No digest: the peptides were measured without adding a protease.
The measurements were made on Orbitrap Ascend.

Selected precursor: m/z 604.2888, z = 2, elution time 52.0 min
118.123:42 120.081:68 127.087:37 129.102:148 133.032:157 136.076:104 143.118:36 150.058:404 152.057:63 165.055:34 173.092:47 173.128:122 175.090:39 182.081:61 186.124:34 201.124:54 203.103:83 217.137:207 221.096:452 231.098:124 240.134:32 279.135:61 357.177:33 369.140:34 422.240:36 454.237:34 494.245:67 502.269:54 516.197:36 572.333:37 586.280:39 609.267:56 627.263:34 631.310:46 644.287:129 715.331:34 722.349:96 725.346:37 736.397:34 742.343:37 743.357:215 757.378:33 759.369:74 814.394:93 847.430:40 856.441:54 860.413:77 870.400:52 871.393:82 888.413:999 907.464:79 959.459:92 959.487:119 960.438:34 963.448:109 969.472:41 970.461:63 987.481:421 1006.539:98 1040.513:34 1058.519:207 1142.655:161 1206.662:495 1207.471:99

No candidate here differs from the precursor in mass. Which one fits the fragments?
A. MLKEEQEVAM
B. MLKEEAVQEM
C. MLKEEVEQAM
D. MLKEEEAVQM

Answer: A
Matches (b and y ions) = 10 for A, 5 for B, 8 for C and 5 for D.

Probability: 0.99
Explained peaks: b7 888.413, y2 221.096, b8 987.481, y1 150.058, a2 217.137, b9 1058.519, a8 959.487, y8 963.448, b7-NH3 871.393, a7 860.413, b6 759.369, b8²⁺ 494.245, b8-NH3 970.461, b4 502.269, b7-H2O 870.400, b5 631.310, b8-H2O 969.472, b6-NH3 742.343, internal EEQE 516.197, b9-H2O 1040.513, internal QEV 357.177